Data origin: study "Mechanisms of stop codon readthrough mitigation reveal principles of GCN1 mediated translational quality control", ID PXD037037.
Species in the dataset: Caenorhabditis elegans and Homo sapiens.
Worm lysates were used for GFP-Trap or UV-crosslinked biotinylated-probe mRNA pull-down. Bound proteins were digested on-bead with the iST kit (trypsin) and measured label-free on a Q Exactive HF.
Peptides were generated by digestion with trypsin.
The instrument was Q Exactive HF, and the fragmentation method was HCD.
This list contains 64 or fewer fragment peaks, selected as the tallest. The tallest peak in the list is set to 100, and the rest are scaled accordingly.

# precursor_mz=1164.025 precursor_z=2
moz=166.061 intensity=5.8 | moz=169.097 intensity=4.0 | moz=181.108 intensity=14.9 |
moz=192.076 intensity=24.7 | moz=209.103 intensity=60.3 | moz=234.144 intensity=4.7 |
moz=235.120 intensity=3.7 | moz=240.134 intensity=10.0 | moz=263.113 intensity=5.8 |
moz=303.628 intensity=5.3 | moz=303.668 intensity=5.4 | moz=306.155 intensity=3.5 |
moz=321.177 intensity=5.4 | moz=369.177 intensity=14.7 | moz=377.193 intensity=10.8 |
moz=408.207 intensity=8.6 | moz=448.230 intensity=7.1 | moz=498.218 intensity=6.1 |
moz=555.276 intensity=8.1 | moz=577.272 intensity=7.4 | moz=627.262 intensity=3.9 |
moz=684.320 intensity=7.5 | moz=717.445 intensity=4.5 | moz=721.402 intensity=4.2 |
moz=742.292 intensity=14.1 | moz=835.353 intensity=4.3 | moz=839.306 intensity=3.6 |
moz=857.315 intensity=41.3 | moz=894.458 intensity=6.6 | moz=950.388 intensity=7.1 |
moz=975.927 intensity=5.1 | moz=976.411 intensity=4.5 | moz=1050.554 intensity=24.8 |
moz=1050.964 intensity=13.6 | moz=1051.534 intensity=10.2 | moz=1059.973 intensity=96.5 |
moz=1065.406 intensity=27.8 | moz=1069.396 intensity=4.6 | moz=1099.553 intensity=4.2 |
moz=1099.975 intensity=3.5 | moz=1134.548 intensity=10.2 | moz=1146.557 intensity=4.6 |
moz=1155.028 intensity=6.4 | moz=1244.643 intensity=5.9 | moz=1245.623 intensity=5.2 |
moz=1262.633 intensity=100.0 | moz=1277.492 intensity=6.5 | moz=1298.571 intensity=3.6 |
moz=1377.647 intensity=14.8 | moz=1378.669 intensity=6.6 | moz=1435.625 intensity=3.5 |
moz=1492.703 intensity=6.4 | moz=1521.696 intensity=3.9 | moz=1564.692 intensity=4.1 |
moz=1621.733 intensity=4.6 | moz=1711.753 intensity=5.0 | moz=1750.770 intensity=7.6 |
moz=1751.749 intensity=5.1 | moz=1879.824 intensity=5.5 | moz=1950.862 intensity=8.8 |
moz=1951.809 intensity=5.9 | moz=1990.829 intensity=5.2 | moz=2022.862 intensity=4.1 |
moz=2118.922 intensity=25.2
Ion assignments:
1262.633  y11
1059.973  y19 2+
209.103  b2
1065.406  b10
2118.922  y19
1050.554  y9
181.108  a2
1377.647  y12
369.177  internal-PAAE
1050.964  y19-H2O 2+
377.193  b4
240.134  internal-PAA
1950.862  y17
408.207  y4
555.276  y5
1750.770  y15
684.320  y6
577.272  b6
950.388  b9
448.230  b5
894.458  y8
1277.492  b12
1155.028  precursor-H2O 2+
1492.703  y13
498.218  internal-PAAEE
1244.643  y11-H2O
1879.824  y16
321.177  y3
1245.623  y11-NH3
975.927  y17 2+
234.144  y2
1621.733  y14
835.353  b8
169.097  internal-PA
627.262  internal-PAAEEE
235.120  internal-HP
306.155  b3
Best hit: AHPAAEEEDDPDRPIEFSSSK [99%]
Mods: none | Chemical formula: C98H147N27O39 | Matched intensity: 73% | Bond coverage: 16 of 20 | Protein: Ubiquinol-cytochrome c reductase complex assembly factor 4 (UQCC4, Q4G0I0) | Protein positions: 36-56 | Organism: Homo sapiens | Stretches of unproven order: A1-H2, P11-D12, P14-I15, S20-K21